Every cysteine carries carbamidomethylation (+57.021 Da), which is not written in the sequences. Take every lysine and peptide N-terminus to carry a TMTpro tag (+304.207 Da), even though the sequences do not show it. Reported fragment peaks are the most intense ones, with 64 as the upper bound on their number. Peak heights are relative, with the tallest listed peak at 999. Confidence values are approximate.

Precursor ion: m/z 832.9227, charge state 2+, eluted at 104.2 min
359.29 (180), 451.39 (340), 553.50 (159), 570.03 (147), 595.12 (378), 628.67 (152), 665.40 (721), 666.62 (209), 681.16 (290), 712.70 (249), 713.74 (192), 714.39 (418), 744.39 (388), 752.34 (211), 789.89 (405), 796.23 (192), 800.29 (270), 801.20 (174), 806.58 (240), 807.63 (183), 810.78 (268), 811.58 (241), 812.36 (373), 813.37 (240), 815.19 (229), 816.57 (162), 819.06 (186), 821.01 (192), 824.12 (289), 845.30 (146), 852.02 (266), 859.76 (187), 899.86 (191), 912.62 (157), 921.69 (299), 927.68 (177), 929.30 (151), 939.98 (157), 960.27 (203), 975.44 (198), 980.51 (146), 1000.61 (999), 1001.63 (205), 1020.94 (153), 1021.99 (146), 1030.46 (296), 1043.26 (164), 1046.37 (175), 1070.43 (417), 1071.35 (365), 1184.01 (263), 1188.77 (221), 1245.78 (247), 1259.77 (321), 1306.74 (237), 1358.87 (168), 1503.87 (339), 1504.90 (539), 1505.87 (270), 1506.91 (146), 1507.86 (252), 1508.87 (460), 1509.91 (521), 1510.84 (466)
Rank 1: TGSDFSMFEALR (very strong, 99%)
Modifications: only the fixed ones | Formula: C67[13C]7H114N16[15N]2O23S | Monoisotopic mass: 1663.8200 Da | Bond coverage: 5 of 11 | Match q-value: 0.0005
Peak labels:
- 1000.61: y8
- 665.40: b4
- 812.36: b5
- 1259.77: y11
- 1030.46: b7
- 824.12: prec-H2O++
- 813.37: b5 M+1
- 1306.74: b9
- 1001.63: y8 M+1
- 359.29: y3

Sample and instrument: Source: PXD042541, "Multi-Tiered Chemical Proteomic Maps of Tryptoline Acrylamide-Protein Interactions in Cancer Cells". In terms of species, the sample is from Homo sapiens. Sample conditions: strain: Ramos; material: cells. Proteins were cut into peptides with trypsin. Fragmentation: CID. Fragment masses are of low resolution, good to about 0.5 m/z.